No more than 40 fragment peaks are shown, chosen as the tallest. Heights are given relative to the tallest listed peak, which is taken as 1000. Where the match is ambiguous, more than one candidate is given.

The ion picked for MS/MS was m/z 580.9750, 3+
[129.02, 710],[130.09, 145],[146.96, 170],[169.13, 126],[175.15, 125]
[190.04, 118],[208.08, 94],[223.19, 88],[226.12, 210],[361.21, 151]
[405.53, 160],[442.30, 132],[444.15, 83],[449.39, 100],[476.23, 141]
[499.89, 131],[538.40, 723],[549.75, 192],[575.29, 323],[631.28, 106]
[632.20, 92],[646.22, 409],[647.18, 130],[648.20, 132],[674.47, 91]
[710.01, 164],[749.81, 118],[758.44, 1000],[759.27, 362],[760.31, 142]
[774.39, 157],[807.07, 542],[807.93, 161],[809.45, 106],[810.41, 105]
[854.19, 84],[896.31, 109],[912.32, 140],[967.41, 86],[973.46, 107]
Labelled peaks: y1 +R at 175.15, y3 +VS at 361.21, y4 +D at 476.23, y5 +V at 575.29, y6 +A at 646.22, y7 +K at 774.39, y11²⁺ at 631.28, y12²⁺ +S at 674.47, y13²⁺ +A at 710.01, y14²⁺ +P at 758.44, y15²⁺ +P at 807.07, y15³⁺ at 538.40, b2 +KP at 226.12, b9 at 967.41, b2-H2O at 208.08, y8²⁺ or y12-H2O³⁺ at 444.15, y9-H2O²⁺ or y14-H2O³⁺ at 499.89, y6+i at 647.18
Peptide: KPPASEDELKAVDVSR
Conf.: 0.99
Close rivals: -
Elemental formula: C74H125N21O27
Backbone bonds with an ion: 11 of 15
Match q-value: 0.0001
Neutral mass: 1739.903 Da
Order taken from the database: E6-L9, V14-S15

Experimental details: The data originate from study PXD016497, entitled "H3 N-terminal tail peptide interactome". The specimen is from Xenopus laevis. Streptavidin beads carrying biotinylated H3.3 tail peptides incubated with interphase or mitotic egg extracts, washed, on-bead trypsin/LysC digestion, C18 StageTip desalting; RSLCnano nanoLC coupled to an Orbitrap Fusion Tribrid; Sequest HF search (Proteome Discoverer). enzyme=trypsin. How were the ions fragmented? By HCD. Fragment tolerance: 0.5 m/z.